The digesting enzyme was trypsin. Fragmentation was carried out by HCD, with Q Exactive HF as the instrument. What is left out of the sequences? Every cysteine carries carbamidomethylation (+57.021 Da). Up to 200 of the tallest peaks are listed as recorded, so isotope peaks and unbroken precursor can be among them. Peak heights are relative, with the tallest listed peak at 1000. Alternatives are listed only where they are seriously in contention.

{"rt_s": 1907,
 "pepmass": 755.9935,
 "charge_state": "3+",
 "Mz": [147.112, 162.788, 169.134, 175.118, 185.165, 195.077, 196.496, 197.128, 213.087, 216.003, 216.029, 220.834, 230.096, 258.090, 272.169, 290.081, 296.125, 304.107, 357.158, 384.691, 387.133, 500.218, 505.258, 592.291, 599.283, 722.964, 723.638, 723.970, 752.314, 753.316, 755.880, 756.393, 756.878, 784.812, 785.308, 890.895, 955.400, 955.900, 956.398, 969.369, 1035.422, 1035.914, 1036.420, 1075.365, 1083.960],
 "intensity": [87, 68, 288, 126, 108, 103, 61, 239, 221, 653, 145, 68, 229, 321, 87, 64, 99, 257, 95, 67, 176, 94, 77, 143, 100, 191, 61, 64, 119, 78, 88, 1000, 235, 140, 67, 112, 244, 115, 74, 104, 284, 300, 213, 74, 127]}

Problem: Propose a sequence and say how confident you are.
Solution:
1. VPCELVREPGCGCCSVCAR: 99%

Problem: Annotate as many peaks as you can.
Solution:
ion	m/z
a2	169.13
y1	175.12
b2	197.13
internal PC-CO	230.10
internal PC	258.09
internal CE	290.08
b3	357.16
internal PCE	387.13
internal PCEL	500.22
y4	505.26
y5	592.29
b5	599.28
y18+++	722.96
y6	752.31
y6 M+1	753.32
y13++	784.81
y13++ M+1	785.31
y15++	890.90
y16++	955.40
y16++ M+1	955.90
y16++ M+2	956.40
y8	969.37
y17++	1035.42
y18++	1083.96